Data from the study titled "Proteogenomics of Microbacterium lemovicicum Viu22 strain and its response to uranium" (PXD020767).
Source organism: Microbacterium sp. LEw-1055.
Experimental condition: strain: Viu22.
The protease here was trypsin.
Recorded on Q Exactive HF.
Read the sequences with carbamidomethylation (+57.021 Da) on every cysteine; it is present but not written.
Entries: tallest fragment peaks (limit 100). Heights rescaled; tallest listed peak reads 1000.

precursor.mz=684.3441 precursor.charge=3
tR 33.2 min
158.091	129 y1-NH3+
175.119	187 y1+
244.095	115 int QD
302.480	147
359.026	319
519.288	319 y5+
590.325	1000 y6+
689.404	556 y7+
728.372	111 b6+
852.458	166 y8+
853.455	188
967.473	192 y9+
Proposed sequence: KGEREQVEQDYVASTGVR
Match probability: 0.90
Mods: none
Matched intensity: 81%